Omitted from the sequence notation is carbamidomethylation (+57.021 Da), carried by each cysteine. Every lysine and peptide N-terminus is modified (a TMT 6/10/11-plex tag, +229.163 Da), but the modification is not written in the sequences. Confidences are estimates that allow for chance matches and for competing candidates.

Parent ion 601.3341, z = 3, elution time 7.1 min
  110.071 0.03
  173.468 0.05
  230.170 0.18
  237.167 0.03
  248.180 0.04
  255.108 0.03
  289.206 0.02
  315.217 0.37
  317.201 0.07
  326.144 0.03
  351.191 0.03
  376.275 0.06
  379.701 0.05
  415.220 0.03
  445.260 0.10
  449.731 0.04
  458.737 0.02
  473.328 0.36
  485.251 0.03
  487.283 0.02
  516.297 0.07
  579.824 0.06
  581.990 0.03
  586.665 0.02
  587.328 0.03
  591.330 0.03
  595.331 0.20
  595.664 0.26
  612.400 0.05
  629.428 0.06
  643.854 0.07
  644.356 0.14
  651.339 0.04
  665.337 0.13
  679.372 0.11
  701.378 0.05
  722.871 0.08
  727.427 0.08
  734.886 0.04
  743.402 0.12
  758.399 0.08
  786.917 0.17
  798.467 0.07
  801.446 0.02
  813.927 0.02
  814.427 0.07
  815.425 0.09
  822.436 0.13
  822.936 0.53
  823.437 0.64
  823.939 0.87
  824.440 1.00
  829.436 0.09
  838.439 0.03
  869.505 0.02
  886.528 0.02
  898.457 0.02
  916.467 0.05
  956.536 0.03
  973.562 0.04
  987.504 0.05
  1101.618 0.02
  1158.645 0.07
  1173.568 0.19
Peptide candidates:
- SQAQGGASAADRPK - secure, 99%
Modified residues: only the fixed ones | Chemical formula: C69[13C]8H130N22[15N]2O25 | Monoisotopic mass: 1800.9848 Da | Mass error: -2.4 ppm | Protein match: Serine/threonine-protein kinase RIO1 (CTHT_0021480, G0S3J5) | Protein positions: 44-57 | Neutral mass: 1800.980 Da | Stretches of unproven order: A10-D11
Explained peaks: y1 (376.275), y2 (473.328), y2^2 (237.167), y3 (629.428), y3^2 (315.217), y6 (886.528), y7 (973.562), y7^2 (487.283), y9 (1101.618), y10 (1158.645), y10^2 (579.824), y11^2 (643.854), y12^2 (679.372), y13^2 (743.402), b1 (317.201), b2 (445.260), b3 (516.297), b4 (644.356), b5 (701.378), b6 (758.399), b7 (829.436), b8 (916.467), b9 (987.504), b11 (1173.568), b12^2 (665.337), y3-NH3 (612.400), y4-NH3 (727.427), y5-NH3 (798.467), y6-NH3 (869.505), y7-NH3 (956.536), y13-NH3^2 (734.886), b8-H2O (898.457), a1 (289.206), a7 (801.446), parent-H2O^3 (595.331), parent-NH3^3 (595.664), intact tag (230.170)

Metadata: Biological source: Thermochaetoides thermophila. Protease used: trypsin. Tandem mass spectra were obtained on Q Exactive Plus by means of HCD fragmentation.